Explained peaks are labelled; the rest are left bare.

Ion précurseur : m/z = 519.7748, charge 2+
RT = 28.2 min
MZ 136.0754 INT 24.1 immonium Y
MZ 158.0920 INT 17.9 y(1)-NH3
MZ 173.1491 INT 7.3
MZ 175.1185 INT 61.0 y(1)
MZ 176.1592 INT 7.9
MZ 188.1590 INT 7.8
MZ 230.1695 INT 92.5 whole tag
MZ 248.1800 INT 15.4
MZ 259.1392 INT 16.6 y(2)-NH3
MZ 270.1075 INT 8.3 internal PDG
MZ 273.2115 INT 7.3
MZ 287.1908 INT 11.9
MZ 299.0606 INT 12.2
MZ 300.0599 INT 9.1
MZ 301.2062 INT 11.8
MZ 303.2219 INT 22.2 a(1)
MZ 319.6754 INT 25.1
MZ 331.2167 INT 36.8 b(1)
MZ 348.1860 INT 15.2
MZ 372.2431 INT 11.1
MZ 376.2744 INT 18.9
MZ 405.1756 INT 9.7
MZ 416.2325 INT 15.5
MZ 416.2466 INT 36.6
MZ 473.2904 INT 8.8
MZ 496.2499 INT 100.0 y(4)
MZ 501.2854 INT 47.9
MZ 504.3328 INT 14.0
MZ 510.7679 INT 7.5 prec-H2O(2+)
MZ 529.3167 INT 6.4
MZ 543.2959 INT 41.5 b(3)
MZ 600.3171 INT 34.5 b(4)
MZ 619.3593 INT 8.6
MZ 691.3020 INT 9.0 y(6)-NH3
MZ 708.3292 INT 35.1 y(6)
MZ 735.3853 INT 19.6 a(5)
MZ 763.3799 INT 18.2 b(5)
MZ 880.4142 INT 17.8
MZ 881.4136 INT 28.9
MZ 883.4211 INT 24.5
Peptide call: [TMT6plex]-TPDGYTR
Match probability: 98%
Runners-up: none found
Modified residues: a TMT 6/10/11-plex tag on the N-terminus
Elemental formula: C42[13C]4H72N11[15N]O15
Theoretical neutral mass: 1037.5345 Da
Precursor mass error: +0.6 ppm
Explained intensity: 59%
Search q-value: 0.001
Order not shown by the fragments: P2-D3

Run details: The sample was prepared from Drosophila melanogaster. Sample details: run type: fraction series; strain: w1118; material: thorax (skeletal muscle), male; mixed conditions: age 1 week and 8 weeks; fraction: 5. Digestion protease: trypsin. Instrument and fragmentation method: Orbitrap Fusion, HCD.